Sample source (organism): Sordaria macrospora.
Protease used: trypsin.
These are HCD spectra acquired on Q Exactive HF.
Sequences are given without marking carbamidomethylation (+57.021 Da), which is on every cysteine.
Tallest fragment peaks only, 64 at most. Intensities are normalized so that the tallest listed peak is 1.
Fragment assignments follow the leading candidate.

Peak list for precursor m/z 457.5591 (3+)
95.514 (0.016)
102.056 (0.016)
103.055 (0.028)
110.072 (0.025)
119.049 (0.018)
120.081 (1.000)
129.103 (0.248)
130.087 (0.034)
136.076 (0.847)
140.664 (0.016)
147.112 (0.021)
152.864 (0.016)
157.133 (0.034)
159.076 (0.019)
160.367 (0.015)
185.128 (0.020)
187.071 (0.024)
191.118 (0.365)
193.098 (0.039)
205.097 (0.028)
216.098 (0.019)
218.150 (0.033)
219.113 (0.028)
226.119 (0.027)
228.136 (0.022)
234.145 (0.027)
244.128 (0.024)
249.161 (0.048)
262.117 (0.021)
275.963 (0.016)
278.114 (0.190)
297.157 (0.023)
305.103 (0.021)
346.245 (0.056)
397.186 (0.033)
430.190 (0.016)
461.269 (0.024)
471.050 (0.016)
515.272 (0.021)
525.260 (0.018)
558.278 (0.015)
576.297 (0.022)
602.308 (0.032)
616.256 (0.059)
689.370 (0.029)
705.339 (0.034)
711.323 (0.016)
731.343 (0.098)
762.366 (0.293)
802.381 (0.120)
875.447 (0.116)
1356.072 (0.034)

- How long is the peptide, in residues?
  It has 13 residues.

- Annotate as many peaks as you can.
  147.11 y1 +K, 218.15 y2 +A, 346.25 y3 +K, 461.27 y4 +D, 576.30 y5 +D, 705.34 y6 +E, 762.37 y7 +G, 875.45 y8 +L, 219.11 b2 +AF, 129.10 y1-H2O, 130.09 y1-NH3, 191.12 a2, 159.08 internal GE-CO, 187.07 internal GE, 205.10 internal FG, 244.13 internal DK, 262.12 internal FGG, 278.11 internal GGY, 430.19 internal DDKA, 102.06 immonium E, 120.08 immonium F, 136.08 immonium Y

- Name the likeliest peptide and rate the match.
  AFGGYLGEDDKAK
Confidence: 0.99
Next best: none in contention

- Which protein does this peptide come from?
  S-formylglutathione hydrolase (SMACR_02251, A0A8S8ZJR2), residues 295 to 307.

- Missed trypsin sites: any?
  1 found, after K11.